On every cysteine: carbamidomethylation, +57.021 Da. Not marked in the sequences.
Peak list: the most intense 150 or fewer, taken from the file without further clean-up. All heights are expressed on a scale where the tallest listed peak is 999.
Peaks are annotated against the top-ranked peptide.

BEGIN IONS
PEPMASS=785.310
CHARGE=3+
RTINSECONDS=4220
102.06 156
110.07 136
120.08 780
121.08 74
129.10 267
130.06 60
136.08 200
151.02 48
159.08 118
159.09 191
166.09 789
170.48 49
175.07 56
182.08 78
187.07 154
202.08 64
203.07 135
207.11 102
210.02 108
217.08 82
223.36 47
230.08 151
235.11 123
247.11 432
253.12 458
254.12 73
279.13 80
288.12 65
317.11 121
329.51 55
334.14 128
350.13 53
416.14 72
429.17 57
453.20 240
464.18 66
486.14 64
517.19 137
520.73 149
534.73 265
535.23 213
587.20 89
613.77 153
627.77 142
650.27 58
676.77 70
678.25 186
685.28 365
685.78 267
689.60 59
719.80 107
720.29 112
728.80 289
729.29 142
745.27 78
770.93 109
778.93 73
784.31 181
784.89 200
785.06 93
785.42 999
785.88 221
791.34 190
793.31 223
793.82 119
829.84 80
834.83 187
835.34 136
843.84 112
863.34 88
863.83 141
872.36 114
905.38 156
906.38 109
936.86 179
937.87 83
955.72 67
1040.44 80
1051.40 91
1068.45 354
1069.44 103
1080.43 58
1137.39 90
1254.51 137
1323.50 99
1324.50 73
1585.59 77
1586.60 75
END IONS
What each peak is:
166.09 y1 +F
253.12 y2 +S
678.25 b7
791.34 b8 +I
905.38 b9 +N
453.20 b9^2+
1068.45 b10 +Y
534.73 b10^2+
1254.51 b11 +W
627.77 b11^2+
685.28 b12^2+ +D
728.80 b13^2+ +S
1585.59 b14 +E
793.31 b14^2+
843.84 b15^2+ +T
872.36 b16^2+ +G
936.86 b17^2+ +E
1051.40 b19^2+ +ND
235.11 y2-H2O
350.13 y3-H2O
464.18 y4-H2O
676.77 b12-NH3^2+
719.80 b13-H2O^2+
720.29 b13-NH3^2+
834.83 b15-H2O^2+
863.34 b16-H2O^2+
863.83 b16-NH3^2+
159.08 internal TG
175.07 internal DS-CO
187.07 internal GE
202.08 internal ND-CO
203.07 internal DS
217.08 internal SE
230.08 internal ND
288.12 internal ETG
317.11 internal NDS
416.14 internal GEND
102.06 Imm-E
110.07 Imm-H
120.08 Imm-F
136.08 Imm-Y
159.09 Imm-W
121.08 Imm-F iso1
254.12 y2 iso1
535.23 b10^2+ iso1
685.78 b12^2+ iso1
793.82 b14^2+ iso1
835.34 b15-H2O^2+ iso1
906.38 b9 iso1
1586.60 b14 iso1
Match: SGSHDGHINYWDSETGENDSF - 99%
Mods: none; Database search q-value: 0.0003; Source protein: WD repeat-containing protein 1 (WDR1, O75083); Residues: 339-359; Protein's organism: Homo sapiens

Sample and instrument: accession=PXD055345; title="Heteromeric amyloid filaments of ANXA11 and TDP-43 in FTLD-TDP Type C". The sample comes from Homo sapiens. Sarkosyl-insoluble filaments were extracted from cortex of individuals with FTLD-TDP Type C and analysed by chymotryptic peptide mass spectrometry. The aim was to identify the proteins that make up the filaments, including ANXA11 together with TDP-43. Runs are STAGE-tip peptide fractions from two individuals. Sample conditions: material: prefrontal cortex, sarkosyl-insoluble filament extract; clinical group: FTLD-TDP type C; extract: sarkosyl-insoluble, chymotrypsin digest; fraction: 1. Peptides were generated by digestion with chymotrypsin. The fragmentation method was HCD, and the measurements were made on Q Exactive Plus.